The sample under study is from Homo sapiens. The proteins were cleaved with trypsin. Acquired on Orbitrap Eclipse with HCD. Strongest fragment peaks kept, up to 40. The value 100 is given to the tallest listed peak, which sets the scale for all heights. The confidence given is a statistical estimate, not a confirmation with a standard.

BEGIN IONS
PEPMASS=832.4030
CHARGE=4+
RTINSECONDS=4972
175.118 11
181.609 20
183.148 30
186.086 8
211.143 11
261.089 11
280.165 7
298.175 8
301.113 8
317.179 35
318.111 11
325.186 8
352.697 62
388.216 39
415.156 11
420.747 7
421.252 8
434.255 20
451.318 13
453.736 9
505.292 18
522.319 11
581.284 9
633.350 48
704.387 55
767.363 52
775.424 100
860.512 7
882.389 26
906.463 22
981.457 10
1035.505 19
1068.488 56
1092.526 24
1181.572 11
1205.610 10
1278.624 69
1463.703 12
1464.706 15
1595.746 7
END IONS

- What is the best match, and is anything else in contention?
  [TMTpro]-EAQAAMEGLNGQDLMGQPISVDWC[Carbamidomethyl]FVR
Conf.: 99%

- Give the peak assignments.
    175.12 y1
  183.15 internal PI-CO
  186.09 internal GQ
  211.14 internal PI
  261.09 internal ME
  280.17 internal PIS-H2O
  298.18 internal PIS
  301.11 internal GQD
  318.11 internal MEG
  415.16 internal NGQD
  421.25 y3
  434.26 b1
  505.29 b2
  581.28 y4
  633.35 b3
  704.39 b4
  767.36 y5
  775.42 b5
  882.39 y6
  906.46 b6
  981.46 y7
  1035.51 b7
  1068.49 y8
  1092.53 b8
  1181.57 y9
  1205.61 b9
  1278.62 y10
  1463.70 y12
  1464.71 y12 M+1

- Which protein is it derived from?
  RNA-binding protein 8A (RBM8A, Q9Y5S9), residues 126 to 152.

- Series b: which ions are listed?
  b1, b2, b3, b4, b5, b6, b7, b8 and b9.

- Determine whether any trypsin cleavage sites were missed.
  No site was missed.

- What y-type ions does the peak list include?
  y1, y3, y4, y5, y6, y7, y8, y9, y10 and y12.